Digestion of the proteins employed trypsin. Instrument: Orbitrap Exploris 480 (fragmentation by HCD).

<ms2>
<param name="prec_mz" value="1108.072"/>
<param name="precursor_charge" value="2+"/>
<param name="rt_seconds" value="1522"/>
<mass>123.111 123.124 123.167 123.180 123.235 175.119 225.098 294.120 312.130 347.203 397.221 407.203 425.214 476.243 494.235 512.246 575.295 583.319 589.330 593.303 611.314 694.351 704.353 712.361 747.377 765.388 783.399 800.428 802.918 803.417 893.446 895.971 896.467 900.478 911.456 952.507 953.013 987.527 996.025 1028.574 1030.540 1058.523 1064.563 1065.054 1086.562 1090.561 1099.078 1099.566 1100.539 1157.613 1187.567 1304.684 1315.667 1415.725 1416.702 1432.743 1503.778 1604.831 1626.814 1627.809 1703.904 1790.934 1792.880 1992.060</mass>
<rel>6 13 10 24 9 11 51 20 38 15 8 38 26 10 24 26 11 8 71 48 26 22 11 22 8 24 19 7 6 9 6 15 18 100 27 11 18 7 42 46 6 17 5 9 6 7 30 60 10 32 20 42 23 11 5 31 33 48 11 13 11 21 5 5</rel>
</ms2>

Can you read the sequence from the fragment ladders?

For precursor m/z 1108.072 and charge 2+: neutral mass 2214.129 Da.

y series (read from the C-terminus; start 19.018, water plus a proton):
y1 175.119: +156.101 = R
y3 347.203: +172.084 = perhaps A + T (order unknown)
y4 476.243: +129.040 = E
y5 589.330: +113.087 = L/I
y6 704.353: +115.023 = D
y7 803.417: +99.064 = V
y8 900.478: +97.061 = P
y9 1028.574: +128.096 = K
y10 1157.613: +129.039 = E
y11 1304.684: +147.071 = F
y12 1432.743: +128.059 = Q
y13 1503.778: +71.035 = A
y14 1604.831: +101.053 = T
y15 1703.904: +99.073 = V
y16 1790.934: +87.030 = S
How far from the last y ion to MH+? 424.20 = a stretch of undetermined residues

Here is the b series, read from the N-terminus and starting from a proton (1.007):
b2 225.098: +224.091 = perhaps H + S (order unknown)
b3 312.130: +87.032 = S
b4 425.214: +113.084 = L/I
b5 512.246: +87.032 = S
b6 611.314: +99.068 = V
b7 712.361: +101.047 = T
b8 783.399: +71.038 = A
b9 911.456: +128.057 = Q
b10 1058.523: +147.067 = F
b11 1187.567: +129.044 = E
b12 1315.667: +128.100 = K
b ion 1626.814: +311.147 = a stretch of undetermined residues

These singly charged ions give only part of the sequence: [224.091]SLSVTAQFEKPVDLE[172.084]R. L = Leu or Ile.

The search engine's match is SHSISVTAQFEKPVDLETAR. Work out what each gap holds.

SH accounts for the 224.091 gap (calc. 224.091).
TA accounts for the 172.084 gap (calc. 172.085).
Whole peptide: calculated 2214.128 Da, measured 2214.129.

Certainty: 99%
Ions assigned: y8 900.478; y5 589.330; parent-NH3++ 1099.566; b2 225.098; b6-H2O 593.303; y14 1604.831; y9 1028.574; y11 1304.684; y18++ 996.025; b3 312.130; b4-H2O 407.203; y13 1503.778; y10 1157.613; y12 1432.743; b9 911.456; b4 425.214; b6 611.314; b5 512.246; b5-H2O 494.235; b8-H2O 765.388; b12 1315.667; b7 712.361; b7-H2O 694.351; y16 1790.934; b11 1187.567; b3-H2O 294.120; b8 783.399; y16++ 13C 896.467; y17++ 13C 953.013; b10 1058.523; y3 347.203; y16++ 895.971; b15 13C 1627.809; y17++ 952.507; b15 1626.814; y1 175.119; y15 1703.904; y6 704.353; y12-NH3 1415.725; y4 476.243; y7 803.417; a6 583.319; a4 397.221; y14++ 802.918; b9-H2O 893.446; y19++ 1064.563